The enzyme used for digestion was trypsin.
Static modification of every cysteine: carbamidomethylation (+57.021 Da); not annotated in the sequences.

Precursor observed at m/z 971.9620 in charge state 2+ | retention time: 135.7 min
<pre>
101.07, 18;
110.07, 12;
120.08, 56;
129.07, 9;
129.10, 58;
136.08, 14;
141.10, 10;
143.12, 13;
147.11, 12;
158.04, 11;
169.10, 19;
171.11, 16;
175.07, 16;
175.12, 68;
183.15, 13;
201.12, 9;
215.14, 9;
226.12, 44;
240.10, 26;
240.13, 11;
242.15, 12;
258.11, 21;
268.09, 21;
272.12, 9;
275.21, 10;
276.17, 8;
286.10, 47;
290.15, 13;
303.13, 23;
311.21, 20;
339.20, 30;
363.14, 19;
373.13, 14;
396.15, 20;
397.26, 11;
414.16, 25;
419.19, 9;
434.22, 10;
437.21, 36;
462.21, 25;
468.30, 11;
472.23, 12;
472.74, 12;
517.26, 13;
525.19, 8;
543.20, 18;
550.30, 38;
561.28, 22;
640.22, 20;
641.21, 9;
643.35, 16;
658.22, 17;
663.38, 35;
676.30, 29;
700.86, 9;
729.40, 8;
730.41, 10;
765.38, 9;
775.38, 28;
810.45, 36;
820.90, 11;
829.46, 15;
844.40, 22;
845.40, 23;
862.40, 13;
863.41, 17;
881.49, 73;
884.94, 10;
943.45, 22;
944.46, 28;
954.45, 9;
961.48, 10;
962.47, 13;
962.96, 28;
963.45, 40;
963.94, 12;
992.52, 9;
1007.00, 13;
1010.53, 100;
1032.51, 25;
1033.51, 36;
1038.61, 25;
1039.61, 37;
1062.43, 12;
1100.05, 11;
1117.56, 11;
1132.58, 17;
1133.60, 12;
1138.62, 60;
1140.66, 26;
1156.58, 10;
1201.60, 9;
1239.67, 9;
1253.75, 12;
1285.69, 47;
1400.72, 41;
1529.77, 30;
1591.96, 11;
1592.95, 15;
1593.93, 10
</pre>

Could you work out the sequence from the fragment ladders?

From precursor m/z 971.9620 and charge 2+, the neutral mass comes to 1941.909 Da.

The y ladder begins at 19.018 (water plus a proton) and is read from the C-terminus:
y1 175.12: +156.10 = R
y2 290.15: +115.03 = D
y3 437.21: +147.06 = F
y4 550.30: +113.09 = L/I
y5 663.38: +113.08 = L/I
y6 810.45: +147.07 = F
y7 881.49: +71.04 = A
y8 1010.53: +129.04 = E
y9 1138.62: +128.09 = K
y10 1285.69: +147.07 = F
y11 1400.72: +115.03 = D
y12 1529.77: +129.05 = E
From the end of the y ladder to the whole peptide (MH+): 413.15 = an open gap

b ions read from the N-terminal end; the starting point is a proton (1.007):
b1 158.04: +157.03 = E with the terminal +27.99
b2 286.10: +128.06 = Q
b3 414.16: +128.06 = Q
b4 543.20: +129.04 = E
b5 658.22: +115.02 = D
b(n) 1062.43: +404.21 = an open gap

This spectrum was matched to (fo)-EQQEDFKEAFLLFDR, which has a computed mass of 1941.911 Da. The mass differences alone cannot distinguish L from I.

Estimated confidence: strong, 85%
Peaks accounted for: 1010.53: y8 | 881.49: y7 | 175.12: y1 | 1138.62: y9 | 120.08: Imm-F | 286.10: b2 | 1285.69: y10 | 1400.72: y11 | 963.45: precursor-NH3++ | 550.30: y4 | 437.21: y3 | 810.45: y6 | 663.38: y5 | 1529.77: y12 | 962.96: precursor-H2O++ | 414.16: b3 | 258.11: a2 | 268.09: b2-H2O | 396.15: b3-H2O | 640.22: b5-H2O | 101.07: Imm-Q | 543.20: b4 | 658.22: b5 | 643.35: y10++ | 373.13: internal-QED | 290.15: y2 | 1062.43: b8 | 158.04: b1 | 820.90: y13-NH3++ | 884.94: y14-NH3++ | 765.38: y12++ | 992.52: y8-H2O | 641.21: b5-NH3 | 700.86: y11++ | 525.19: b4-H2O | 276.17: internal-FK